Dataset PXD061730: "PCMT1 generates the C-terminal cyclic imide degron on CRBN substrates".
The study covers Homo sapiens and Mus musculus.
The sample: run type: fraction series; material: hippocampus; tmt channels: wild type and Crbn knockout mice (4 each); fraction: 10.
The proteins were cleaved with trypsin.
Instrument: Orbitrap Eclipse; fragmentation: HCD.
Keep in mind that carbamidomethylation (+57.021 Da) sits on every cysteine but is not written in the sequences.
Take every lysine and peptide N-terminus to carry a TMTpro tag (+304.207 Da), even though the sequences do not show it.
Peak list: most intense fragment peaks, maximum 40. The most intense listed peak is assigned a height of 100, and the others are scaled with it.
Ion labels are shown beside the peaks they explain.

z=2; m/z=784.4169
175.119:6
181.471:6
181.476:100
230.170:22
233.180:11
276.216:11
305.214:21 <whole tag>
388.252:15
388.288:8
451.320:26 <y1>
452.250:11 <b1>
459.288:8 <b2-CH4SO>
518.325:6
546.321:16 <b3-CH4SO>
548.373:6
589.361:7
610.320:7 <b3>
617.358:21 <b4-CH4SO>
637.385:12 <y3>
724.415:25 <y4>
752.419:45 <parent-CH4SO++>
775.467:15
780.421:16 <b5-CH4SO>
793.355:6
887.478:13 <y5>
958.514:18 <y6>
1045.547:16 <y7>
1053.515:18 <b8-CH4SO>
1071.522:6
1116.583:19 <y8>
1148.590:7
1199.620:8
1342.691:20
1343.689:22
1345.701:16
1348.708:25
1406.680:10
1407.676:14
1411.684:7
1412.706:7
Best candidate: M(+15.99)ASAYSGEK
Chance of being right: 0.99
Lower-ranked matches: none
Calculated monoisotopic mass: 1566.8209 Da
Precursor mass error: -1.0 ppm
Intensity explained: 45%
Bonds covered: 7 of 8
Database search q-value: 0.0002
Protein match: Protein bassoon (Bsn, O88737)
Location: 3455-3463
Order not fixed by the main ion series: G7-E8